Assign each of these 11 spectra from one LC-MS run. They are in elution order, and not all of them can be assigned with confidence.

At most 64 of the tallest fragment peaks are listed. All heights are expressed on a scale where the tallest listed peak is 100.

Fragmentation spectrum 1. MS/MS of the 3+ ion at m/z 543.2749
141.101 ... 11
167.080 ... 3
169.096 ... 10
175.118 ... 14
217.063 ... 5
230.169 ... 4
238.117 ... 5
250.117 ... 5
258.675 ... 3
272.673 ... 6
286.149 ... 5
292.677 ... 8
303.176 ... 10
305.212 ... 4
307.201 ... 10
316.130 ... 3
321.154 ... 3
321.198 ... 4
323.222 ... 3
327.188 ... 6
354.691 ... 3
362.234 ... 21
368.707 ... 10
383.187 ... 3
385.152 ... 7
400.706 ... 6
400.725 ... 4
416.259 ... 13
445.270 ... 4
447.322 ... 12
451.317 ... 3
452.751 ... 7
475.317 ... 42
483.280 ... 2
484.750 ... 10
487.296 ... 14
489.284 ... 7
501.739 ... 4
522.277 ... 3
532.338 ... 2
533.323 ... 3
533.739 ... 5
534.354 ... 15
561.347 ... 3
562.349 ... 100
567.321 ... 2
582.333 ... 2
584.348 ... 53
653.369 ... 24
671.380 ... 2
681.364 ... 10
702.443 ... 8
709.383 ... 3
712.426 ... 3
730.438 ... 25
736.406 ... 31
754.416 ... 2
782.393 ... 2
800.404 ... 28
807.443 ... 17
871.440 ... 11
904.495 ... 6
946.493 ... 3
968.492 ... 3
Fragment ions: 562.349 is b3; 584.348 is y5; 475.317 is b2; 800.404 is y7-H3PO4; 730.438 is b5; 653.369 is y6-H3PO4; 362.234 is b1; 534.354 is a3; 175.118 is y1; 487.296 is y4; 416.259 is y3; 447.322 is a2; 141.101 is int(PA-CO); 871.440 is y8-H3PO4; 169.096 is int(PA); 303.176 is y2; 484.750 is y9-H3PO4^2; 702.443 is a5; 292.677 is y5^2; 400.706 is y7-H3PO4^2; 327.188 is y6-H3PO4^2; 286.149 is y2-NH3; 533.739 is y9^2; 501.739 is y9-CH4SO^2; 305.212 is tag ion; 316.130 is int(PAM[+15.9949]); 946.493 is b7-H3PO4; 968.492 is y9-H3PO4; 712.426 is b5-H2O; 567.321 is y5-NH3
Leading candidate: [+304.2071]-GLSPAM[+15.9949]S[+79.9663]PALQR (0.99)
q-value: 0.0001
Measured neutral mass: 1626.803 Da

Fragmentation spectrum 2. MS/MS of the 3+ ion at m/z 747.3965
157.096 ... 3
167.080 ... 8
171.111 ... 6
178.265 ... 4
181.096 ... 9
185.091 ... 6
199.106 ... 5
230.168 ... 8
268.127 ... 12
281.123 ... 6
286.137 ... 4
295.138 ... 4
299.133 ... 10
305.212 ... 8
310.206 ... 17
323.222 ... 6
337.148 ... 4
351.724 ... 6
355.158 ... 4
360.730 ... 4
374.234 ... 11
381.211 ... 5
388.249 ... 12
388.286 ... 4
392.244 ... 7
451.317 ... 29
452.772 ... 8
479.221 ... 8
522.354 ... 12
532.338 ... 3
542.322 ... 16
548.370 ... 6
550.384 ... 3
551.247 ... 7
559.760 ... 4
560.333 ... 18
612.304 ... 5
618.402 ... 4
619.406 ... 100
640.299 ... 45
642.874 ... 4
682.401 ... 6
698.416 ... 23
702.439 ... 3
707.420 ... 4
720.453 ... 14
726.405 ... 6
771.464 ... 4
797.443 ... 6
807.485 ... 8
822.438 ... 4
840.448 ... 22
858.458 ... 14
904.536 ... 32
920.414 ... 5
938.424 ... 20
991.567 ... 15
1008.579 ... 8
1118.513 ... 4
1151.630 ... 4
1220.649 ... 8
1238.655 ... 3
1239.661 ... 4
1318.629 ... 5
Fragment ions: 619.406 is y3; 640.299 is b3; 904.536 is y6; 451.317 is y1; 840.448 is b6-H3PO4; 938.424 is b6; 310.206 is y3^2; 542.322 is b3-H3PO4; 991.567 is y7; 720.453 is y4; 268.127 is int(PST-H2O); 522.354 is y2; 299.133 is int(PSN); 181.096 is int(PT-H2O); 167.080 is int(PS-H2O); 452.772 is y6^2; 305.212 is tag ion; 807.485 is y5; 551.247 is b2-H2O; 171.111 is int(PT-CO); 726.405 is b5-H3PO4; 281.123 is int(PSN-H2O); 185.091 is int(PS); 351.724 is y4-H2O^2; 1318.629 is b10-H2O; 612.304 is a3; 920.414 is b6-H2O; 199.106 is int(PT); 1239.661 is b10-H3PO4+i; 1118.513 is b8-H2O; 286.137 is int(PST); 360.730 is y4^2; 642.874 is y10-H2O^2; 1151.630 is b9-H3PO4; 702.439 is y4-H2O; 1238.655 is b10-H3PO4; 157.096 is int(PS-CO)
Leading candidate: [+304.2071]-S[+79.9663]PAPSNPTLSPSTPAK[+304.2071] (0.45) / [+304.2071]-SPAPS[+79.9663]NPTLSPSTPAK[+304.2071] (0.25)
The site of the modification is ambiguous.
Measured neutral mass: 2239.168 Da

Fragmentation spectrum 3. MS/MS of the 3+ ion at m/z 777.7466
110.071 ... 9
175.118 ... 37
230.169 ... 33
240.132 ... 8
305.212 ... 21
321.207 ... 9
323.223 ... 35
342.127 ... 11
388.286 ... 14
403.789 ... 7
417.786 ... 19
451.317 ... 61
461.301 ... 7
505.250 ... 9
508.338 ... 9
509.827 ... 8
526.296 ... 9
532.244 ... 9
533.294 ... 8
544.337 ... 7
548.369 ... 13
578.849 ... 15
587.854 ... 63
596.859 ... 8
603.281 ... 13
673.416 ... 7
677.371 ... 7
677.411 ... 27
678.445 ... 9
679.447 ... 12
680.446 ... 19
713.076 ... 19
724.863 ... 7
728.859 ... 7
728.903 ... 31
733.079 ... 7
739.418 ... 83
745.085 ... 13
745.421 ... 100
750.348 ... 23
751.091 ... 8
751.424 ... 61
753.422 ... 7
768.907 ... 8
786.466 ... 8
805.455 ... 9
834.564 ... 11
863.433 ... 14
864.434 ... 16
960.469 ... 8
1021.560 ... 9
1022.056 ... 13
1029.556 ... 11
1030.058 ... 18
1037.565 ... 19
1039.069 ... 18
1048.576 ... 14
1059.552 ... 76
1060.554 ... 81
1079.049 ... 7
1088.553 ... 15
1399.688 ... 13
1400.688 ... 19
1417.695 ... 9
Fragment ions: 1060.554 is y10+i; 1059.552 is y10; 587.854 is b6-H3PO4^2; 175.118 is y1; 750.348 is y7; 305.212 is tag ion; 417.786 is b2^2; 1400.688 is y14-H3PO4+i; 863.433 is y8; 1399.688 is y14-H3PO4; 603.281 is y6; 745.085 is precursor-H3PO4^3; 834.564 is b2; 532.244 is y5; 509.827 is b4^2; 544.337 is b5-H3PO4^2; 1079.049 is b15^2
Leading candidate: [+304.2071]-PK[+304.2071]PSS[+79.9663]SPVIFAGGQDR (0.60) / [+304.2071]-PK[+304.2071]PSSS[+79.9663]PVIFAGGQDR (0.35)
The site of the modification is ambiguous.
Measured neutral mass: 2330.218 Da

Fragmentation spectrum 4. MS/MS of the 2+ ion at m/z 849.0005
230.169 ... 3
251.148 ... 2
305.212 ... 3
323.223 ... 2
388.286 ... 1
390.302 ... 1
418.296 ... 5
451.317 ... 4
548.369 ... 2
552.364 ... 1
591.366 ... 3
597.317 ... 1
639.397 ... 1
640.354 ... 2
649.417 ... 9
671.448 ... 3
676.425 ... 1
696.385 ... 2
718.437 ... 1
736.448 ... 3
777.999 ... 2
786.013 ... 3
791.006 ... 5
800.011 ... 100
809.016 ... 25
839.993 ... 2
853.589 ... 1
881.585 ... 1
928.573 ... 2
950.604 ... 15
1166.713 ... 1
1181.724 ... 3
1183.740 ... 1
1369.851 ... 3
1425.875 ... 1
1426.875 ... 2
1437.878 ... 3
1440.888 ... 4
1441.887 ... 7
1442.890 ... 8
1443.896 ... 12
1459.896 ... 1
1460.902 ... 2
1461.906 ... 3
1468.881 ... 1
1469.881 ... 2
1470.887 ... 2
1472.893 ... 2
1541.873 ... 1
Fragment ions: 800.011 is precursor-H3PO4^2; 950.604 is b6-H3PO4; 649.417 is y3; 418.296 is b1; 451.317 is y1; 1181.724 is y8-H3PO4; 591.366 is y8-H3PO4^2; 305.212 is tag ion; 671.448 is b3; 839.993 is precursor-H2O^2; 928.573 is y6-H3PO4; 640.354 is y8^2; 881.585 is b5; 552.364 is y2; 853.589 is a5; 390.302 is a1; 718.437 is y4-H3PO4
Leading candidate: [+304.2071]-LPRPLS[+79.9663]PTK[+304.2071] (0.65) / [+304.2071]-IPRPLS[+79.9663]PTK[+304.2071] (0.35)
The sequence fits with Ile and with Leu.
Measured neutral mass: 1695.986 Da

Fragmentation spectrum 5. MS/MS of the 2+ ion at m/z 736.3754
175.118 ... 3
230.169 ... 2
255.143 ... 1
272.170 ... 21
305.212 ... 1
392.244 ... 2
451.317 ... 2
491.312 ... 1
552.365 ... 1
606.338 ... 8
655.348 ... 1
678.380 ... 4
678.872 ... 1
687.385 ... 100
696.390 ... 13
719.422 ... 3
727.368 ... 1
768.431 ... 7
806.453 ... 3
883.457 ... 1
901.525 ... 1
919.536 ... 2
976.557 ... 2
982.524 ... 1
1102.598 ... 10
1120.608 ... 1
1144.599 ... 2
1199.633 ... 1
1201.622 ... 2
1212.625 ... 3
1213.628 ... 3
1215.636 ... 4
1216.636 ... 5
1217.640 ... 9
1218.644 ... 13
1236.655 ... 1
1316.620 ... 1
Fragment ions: 687.385 is precursor-H3PO4^2; 272.170 is y2; 1102.598 is b9-H3PO4; 606.338 is b3; 768.431 is y8-H3PO4; 806.453 is b5; 719.422 is b4; 175.118 is y1; 392.244 is b1; 919.536 is b6; 976.557 is b7; 901.525 is b6-H2O; 727.368 is precursor-H2O^2; 491.312 is b2; 982.524 is y10-H3PO4; 305.212 is tag ion; 255.143 is y2-NH3; 883.457 is y9-H3PO4; 655.348 is y7-H3PO4
Leading candidate: [+304.2071]-SVDISLGGS[+79.9663]PR (0.98)
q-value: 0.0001
Measured neutral mass: 1470.736 Da

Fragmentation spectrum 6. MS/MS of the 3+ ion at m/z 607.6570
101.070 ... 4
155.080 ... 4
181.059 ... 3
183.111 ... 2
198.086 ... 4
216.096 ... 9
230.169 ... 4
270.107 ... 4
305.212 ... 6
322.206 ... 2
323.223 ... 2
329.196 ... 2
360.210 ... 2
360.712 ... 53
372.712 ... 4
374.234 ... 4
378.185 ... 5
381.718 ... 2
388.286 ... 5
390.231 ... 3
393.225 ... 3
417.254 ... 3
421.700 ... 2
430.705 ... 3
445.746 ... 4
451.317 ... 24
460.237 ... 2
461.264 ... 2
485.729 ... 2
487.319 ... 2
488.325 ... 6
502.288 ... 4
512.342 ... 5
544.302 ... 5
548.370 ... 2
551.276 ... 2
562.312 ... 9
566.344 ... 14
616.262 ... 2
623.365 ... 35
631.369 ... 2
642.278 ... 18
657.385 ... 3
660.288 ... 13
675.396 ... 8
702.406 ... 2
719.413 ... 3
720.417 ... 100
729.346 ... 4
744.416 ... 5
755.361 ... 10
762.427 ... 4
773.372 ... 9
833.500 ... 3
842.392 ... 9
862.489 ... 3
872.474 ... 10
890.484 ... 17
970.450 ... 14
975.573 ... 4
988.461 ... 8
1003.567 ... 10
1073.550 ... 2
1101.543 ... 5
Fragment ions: 720.417 is y4; 360.712 is y4^2; 623.365 is y3; 451.317 is y1; 642.278 is b3-H2O; 890.484 is b6-H3PO4; 970.450 is b6-H2O; 566.344 is y2; 660.288 is b3; 1003.567 is b7-H3PO4; 755.361 is b4-H2O; 842.392 is b5-H2O; 773.372 is b4; 216.096 is int(SQ); 562.312 is b3-H3PO4; 988.461 is b6; 675.396 is b4-H3PO4; 305.212 is tag ion; 1101.543 is b7; 155.080 is int(PG); 198.086 is int(SQ-H2O); 762.427 is b5-H3PO4; 101.070 is Q immonium; 270.107 is int(PGD); 417.254 is y5^2; 833.500 is y5; 461.264 is b2-H3PO4; 1073.550 is a7; 702.406 is y4-H2O
Leading candidate: [+304.2071]-S[+79.9663]STLSQLPGDK[+304.2071] (0.85) / [+304.2071]-SS[+79.9663]TLSQLPGDK[+304.2071] (0.10)
The site of the modification is ambiguous.
Measured neutral mass: 1819.949 Da

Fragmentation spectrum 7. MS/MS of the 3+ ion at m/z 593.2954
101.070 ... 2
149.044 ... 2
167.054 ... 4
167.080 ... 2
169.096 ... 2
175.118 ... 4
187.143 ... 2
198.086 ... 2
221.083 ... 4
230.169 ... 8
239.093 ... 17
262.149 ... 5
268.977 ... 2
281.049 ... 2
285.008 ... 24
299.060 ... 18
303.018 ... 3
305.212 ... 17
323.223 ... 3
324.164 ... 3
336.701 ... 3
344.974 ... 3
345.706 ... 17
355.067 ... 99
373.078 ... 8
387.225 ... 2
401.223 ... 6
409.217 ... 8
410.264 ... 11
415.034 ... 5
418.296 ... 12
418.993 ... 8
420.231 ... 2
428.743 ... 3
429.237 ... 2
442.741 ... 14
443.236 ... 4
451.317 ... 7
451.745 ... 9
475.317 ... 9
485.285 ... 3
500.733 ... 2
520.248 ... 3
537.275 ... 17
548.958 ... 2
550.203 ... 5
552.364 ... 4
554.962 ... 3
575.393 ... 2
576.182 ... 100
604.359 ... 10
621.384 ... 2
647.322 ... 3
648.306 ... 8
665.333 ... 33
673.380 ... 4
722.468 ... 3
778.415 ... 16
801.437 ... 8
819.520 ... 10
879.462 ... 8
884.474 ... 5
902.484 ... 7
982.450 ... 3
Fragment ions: 665.333 is y5; 537.275 is y4; 305.212 is tag ion; 778.415 is y6; 418.296 is b1; 604.359 is b3; 475.317 is b2; 648.306 is y5-NH3; 879.462 is y7; 409.217 is y3; 801.437 is b5-H3PO4; 902.484 is b6-H3PO4; 262.149 is y2; 175.118 is y1; 673.380 is b4-H3PO4; 647.322 is y5-H2O; 324.164 is y5-H2O^2; 982.450 is b6-H2O; 520.248 is y4-NH3; 101.070 is Q immonium
Leading candidate: [+304.2071]-LGES[+79.9663]QTLQQFSR (0.99)
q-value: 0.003
Measured neutral mass: 1776.864 Da

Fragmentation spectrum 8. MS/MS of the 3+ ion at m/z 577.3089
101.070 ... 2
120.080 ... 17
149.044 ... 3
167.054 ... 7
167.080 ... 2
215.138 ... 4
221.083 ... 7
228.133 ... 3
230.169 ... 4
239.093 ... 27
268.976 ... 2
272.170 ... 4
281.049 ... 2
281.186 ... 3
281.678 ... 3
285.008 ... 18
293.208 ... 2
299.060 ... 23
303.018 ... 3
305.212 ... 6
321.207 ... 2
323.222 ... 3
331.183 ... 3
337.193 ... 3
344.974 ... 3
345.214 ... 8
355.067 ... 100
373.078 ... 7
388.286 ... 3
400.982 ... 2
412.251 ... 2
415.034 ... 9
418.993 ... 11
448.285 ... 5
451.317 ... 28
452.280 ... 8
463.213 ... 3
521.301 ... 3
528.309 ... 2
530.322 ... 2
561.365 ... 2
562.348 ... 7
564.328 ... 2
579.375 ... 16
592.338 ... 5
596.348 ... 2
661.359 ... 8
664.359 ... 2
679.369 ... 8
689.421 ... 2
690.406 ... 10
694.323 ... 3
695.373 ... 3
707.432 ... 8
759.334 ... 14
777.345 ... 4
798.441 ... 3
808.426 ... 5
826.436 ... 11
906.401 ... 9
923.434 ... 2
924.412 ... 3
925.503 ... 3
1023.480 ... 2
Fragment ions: 451.317 is y1; 120.080 is F immonium; 579.375 is y2; 759.334 is b4-H2O; 826.436 is b5-H3PO4; 690.406 is y3-NH3; 906.401 is b5-H2O; 452.280 is b1; 707.432 is y3; 679.369 is b4-H3PO4; 562.348 is y2-NH3; 305.212 is tag ion; 592.338 is b3-H3PO4; 777.345 is b4; 925.503 is b6-H3PO4; 281.678 is y2-NH3^2; 924.412 is b5; 521.301 is b2-H3PO4; 689.421 is y3-H2O; 101.070 is Q immonium; 1023.480 is b6; 561.365 is y2-H2O
Leading candidate: [+304.2071]-FS[+79.9663]ASFVQQK[+304.2071] (0.99)
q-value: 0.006
Measured neutral mass: 1728.905 Da
Peptide ends: one end was not made by the enzyme

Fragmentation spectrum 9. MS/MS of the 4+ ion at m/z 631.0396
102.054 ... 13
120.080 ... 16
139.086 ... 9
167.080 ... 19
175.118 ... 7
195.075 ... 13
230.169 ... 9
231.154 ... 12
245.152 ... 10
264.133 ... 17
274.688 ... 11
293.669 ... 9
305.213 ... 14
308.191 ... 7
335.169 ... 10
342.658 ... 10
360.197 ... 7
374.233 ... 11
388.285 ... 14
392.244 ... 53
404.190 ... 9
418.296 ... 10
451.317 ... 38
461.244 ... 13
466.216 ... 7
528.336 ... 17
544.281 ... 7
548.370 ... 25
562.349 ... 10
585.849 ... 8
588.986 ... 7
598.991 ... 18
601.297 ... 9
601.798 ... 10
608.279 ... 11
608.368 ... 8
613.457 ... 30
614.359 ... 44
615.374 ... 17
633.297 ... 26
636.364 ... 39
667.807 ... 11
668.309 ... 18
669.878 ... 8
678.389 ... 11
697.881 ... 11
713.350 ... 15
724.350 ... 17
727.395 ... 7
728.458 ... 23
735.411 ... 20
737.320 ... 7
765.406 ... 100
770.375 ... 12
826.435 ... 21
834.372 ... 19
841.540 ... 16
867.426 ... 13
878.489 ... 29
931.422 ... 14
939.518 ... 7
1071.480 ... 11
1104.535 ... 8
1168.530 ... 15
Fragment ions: 765.406 is b4; 392.244 is b1; 636.364 is b3; 878.489 is b5; 633.297 is y12-H3PO4^2; 834.372 is y7; 120.080 is F immonium; 1168.530 is y11-H3PO4; 305.213 is tag ion; 931.422 is y8; 102.054 is E immonium; 461.244 is y4; 867.426 is y8-CH4SO; 770.375 is y7-CH4SO; 1071.480 is y10-H3PO4; 608.279 is y5; 608.368 is a3; 466.216 is y8^2; 360.197 is y3; 737.320 is y6; 544.281 is y5-CH4SO; 175.118 is y1
Leading candidate: [+304.2071]-SPFEIIS[+79.9663]PPAS[+79.9663]PPEM[+15.9949]TGQR (0.95)
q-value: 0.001
Measured neutral mass: 2520.129 Da

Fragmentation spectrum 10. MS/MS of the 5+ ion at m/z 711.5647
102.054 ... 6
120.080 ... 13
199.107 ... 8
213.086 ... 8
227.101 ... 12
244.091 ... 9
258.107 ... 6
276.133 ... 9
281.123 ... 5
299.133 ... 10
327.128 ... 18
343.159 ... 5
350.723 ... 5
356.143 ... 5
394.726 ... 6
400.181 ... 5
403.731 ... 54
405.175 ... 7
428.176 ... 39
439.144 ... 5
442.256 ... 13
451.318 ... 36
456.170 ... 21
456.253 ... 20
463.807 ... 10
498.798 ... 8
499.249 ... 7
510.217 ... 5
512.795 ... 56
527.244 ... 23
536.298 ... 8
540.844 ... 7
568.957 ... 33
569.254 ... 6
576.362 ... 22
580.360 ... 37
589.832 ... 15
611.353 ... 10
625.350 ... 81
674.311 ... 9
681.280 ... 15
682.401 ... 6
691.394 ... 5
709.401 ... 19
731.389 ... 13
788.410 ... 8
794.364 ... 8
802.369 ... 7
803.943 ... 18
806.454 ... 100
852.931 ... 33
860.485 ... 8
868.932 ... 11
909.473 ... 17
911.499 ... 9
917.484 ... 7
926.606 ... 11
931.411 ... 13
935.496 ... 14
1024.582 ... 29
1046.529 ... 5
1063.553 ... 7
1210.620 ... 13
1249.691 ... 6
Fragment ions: 806.454 is y4; 625.350 is b9^2; 512.795 is b6^2; 403.731 is y4^2; 428.176 is int(PSNE); 580.360 is y2; 451.318 is y1; 852.931 is b13^2; 1024.582 is b6; 527.244 is int(PSNEV); 576.362 is b9-H3PO4^2; 456.170 is int(PDNE); 456.253 is b5^2; 709.401 is y3; 803.943 is b13-H3PO4^2; 327.128 is int(PDN); 909.473 is b14^2; 589.832 is b8^2; 935.496 is y5; 731.389 is b11^2; 120.080 is F immonium; 1210.620 is y7; 227.101 is int(EP); 868.932 is y12^2; 926.606 is b6-H3PO4; 299.133 is int(PSN); 463.807 is b6-H3PO4^2; 276.133 is int(FQ); 244.091 is int(NE); 674.311 is int(PSNEVF); 911.499 is b5; 199.107 is int(EP-CO); 860.485 is b14-H3PO4^2; 788.410 is b12^2; 213.086 is int(PD); 917.484 is y5-H2O; 1063.553 is y6; 405.175 is int(FQE); 540.844 is b8-H3PO4^2; 258.107 is int(QE); 1249.691 is b9; 682.401 is b11-H3PO4^2; 102.054 is E immonium; 569.254 is int(PDNEL); 394.726 is y4-H2O^2; 356.143 is int(EPE); 343.159 is int(NEV); 281.123 is int(PSN-H2O); 350.723 is b4-H3PO4^2; 1046.529 is y6-NH3; 691.394 is y3-H2O
Leading candidate: [+304.2071]-RVS[+79.9663]AILPGAPDNELPSNEVFQEPEEK[+304.2071] (0.95)
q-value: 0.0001
Measured neutral mass: 3552.787 Da

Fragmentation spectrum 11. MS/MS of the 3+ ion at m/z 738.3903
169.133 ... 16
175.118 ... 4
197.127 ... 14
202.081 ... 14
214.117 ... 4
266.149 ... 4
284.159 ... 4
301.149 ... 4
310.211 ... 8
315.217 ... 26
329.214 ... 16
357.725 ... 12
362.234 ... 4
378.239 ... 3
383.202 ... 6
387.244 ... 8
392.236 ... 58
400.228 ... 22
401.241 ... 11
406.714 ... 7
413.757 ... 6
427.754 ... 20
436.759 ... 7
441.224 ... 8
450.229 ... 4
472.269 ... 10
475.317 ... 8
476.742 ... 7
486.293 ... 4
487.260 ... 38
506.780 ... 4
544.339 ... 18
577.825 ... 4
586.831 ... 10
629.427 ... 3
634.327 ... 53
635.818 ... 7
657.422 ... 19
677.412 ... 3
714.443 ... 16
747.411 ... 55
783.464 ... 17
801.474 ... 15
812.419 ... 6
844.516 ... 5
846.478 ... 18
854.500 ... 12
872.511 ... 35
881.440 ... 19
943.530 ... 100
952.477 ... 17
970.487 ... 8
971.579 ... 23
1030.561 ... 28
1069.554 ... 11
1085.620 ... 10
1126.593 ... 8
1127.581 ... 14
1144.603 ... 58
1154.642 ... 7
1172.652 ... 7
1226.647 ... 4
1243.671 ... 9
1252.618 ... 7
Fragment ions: 943.530 is y9; 1144.603 is y11; 747.411 is y7; 634.327 is y6; 487.260 is y5; 872.511 is b7-H3PO4; 1030.561 is y10; 971.579 is b8-H3PO4; 400.228 is y4; 657.422 is b4-H3PO4; 881.440 is b6-H2O; 846.478 is y8; 544.339 is b3-H3PO4; 952.477 is b7-H2O; 169.133 is int(PV-CO); 714.443 is b5-H3PO4; 801.474 is b6-H3PO4; 1127.581 is y11-NH3; 202.081 is int(NS); 197.127 is int(PV); 1069.554 is b8; 472.269 is y9^2; 1085.620 is b9-H3PO4; 1243.671 is y12; 475.317 is b2; 310.211 is int(PVL); 1126.593 is y11-H2O; 970.487 is b7; 1252.618 is b10-H2O; 1172.652 is b10-H3PO4; 383.202 is y4-NH3; 812.419 is b5; 301.149 is int(VNS); 284.159 is int(SPV); 266.149 is int(SPV-H2O); 362.234 is b1; 506.780 is y10-H2O^2; 214.117 is int(VN); 1226.647 is y12-NH3; 175.118 is y1
Leading candidate: [+304.2071]-GLS[+79.9663]LGSAVNSPVLFSPAGR (0.99)
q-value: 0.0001
Measured neutral mass: 2212.149 Da

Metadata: Phosphoproteomics runs (pSer/pThr/pTyr) of TMT-labelled multiplexed samples, acquired in several TMT batches, each fractionated before LC-MS. Experimental condition: fraction: 7. The peptides result from digestion with trypsin. The experiment used HCD for fragmentation.